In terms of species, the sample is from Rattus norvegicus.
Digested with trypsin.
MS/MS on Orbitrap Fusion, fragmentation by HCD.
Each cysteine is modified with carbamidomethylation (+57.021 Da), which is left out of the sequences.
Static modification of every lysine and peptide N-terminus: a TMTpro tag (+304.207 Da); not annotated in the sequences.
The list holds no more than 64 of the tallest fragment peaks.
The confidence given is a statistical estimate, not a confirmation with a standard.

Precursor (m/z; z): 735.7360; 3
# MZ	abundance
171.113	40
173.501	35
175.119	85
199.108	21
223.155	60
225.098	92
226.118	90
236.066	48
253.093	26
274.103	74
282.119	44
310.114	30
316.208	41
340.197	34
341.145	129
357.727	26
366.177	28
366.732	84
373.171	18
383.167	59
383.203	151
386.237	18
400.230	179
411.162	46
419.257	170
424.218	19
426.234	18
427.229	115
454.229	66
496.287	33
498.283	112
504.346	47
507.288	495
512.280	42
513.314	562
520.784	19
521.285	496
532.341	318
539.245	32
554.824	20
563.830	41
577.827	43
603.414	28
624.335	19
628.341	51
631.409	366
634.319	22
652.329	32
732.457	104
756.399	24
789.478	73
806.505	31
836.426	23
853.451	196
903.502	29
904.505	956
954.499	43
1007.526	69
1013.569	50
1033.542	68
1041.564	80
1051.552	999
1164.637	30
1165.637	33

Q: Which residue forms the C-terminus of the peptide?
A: Arginine (R).

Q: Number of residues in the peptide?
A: 17 residues.

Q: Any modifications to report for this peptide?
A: Nope.

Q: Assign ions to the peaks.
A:
y1 +R: 175.119
y3 +PQ: 400.230
y4 +L: 513.314
y5 +D: 628.341
y6 +Q: 756.399
y7 +P: 853.451
y7^2+: 427.229
y8 +T: 954.499
y9 +P: 1051.552
y10 +I: 1164.637
b1 +N: 419.257
b2 +L: 532.341
b3 +V: 631.409
b4 +T: 732.457
b5 +G: 789.478
b6 +D: 904.505
b7 +H: 1041.564
b7^2+: 521.285
b8^2+ +I: 577.827
y3-17: 383.203
y4-17: 496.287
y7-17: 836.426
y9-18: 1033.542
b7-18^2+: 512.280
b16-17^2+: 1007.526
a2: 504.346
a3: 603.414
a7: 1013.569
internal PT-28: 171.113
internal PT: 199.108
internal DH-28: 225.098
internal PQ: 226.118
internal DH: 253.093
internal TGD: 274.103
internal GDH: 310.114
internal PQD: 341.145
internal DHI: 366.177
internal VTGD: 373.171
internal TGDH: 411.162
internal PTPQ: 424.218
internal PQDL: 454.229
internal PTPQD: 539.245
internal PTPQDL: 652.329
y10 isotope: 1165.637

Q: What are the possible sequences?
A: NLVTGDHIPTPQDLPQR
Posterior probability: 99%

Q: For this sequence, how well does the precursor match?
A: The computed m/z is 735.7364; the error is therefore -0.6 ppm.